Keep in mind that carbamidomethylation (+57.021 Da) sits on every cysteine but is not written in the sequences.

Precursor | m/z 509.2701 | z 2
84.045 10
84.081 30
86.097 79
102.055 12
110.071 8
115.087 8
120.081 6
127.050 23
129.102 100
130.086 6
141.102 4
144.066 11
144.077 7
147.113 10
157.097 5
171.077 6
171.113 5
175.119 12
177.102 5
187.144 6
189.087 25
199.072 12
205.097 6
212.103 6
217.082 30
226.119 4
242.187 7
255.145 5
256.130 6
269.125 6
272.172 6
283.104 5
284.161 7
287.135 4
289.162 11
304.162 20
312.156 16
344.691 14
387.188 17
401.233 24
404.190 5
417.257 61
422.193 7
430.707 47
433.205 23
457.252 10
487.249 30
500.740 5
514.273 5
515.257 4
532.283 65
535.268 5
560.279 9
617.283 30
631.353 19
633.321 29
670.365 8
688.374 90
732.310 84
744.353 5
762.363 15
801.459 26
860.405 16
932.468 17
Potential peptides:
1. DTLGVN[+0.9840]NRK: 98%
Mods: deamidation on N6; Elemental formula: C41H72N14O16; Calculated monoisotopic mass: 1016.5251 Da; Mass error: +0.6 ppm; Backbone bonds with an ion: 6 of 8; Observed mass: 1016.526 Da; Stretches of unproven order: D1-T2, N7-R8
Fragment matches:
84.045 10 unknown
84.081 30 imm. K-17
86.097 79 imm. L/I
102.055 12 unknown
110.071 8 unknown
115.087 8 unknown
120.081 6 unknown
127.050 23 unknown
129.102 100 y1-18
130.086 6 y1-17
141.102 4 unknown
144.066 11 unknown
144.077 7 unknown
147.113 10 y1
157.097 5 internal GV
171.077 6 unknown
171.113 5 internal LG
175.119 12 unknown
177.102 5 unknown
187.144 6 unknown
189.087 25 a2
199.072 12 b2-18
205.097 6 unknown
212.103 6 unknown
217.082 30 b2
226.119 4 unknown
242.187 7 unknown
255.145 5 unknown
256.130 6 unknown
269.125 6 unknown
272.172 6 unknown
283.104 5 unknown
284.161 7 unknown
287.135 4 unknown
289.162 11 unknown
304.162 20 unknown
312.156 16 b3-18
344.691 14 y6(2+)
387.188 17 b4
401.233 24 y7(2+)
404.190 5 unknown
417.257 61 y3
422.193 7 unknown
430.707 47 unknown
433.205 23 unknown
457.252 10 unknown
487.249 30 unknown
500.740 5 unknown
514.273 5 y4-18
515.257 4 y4-17
532.283 65 y4
535.268 5 unknown
560.279 9 unknown
617.283 30 unknown
631.353 19 y5
633.321 29 unknown
670.365 8 unknown
688.374 90 y6
732.310 84 unknown
744.353 5 unknown
762.363 15 unknown
801.459 26 y7
860.405 16 unknown
932.468 17 unknown

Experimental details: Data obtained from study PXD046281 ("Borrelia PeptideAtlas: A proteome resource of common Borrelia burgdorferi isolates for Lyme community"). organism=Borreliella burgdorferi.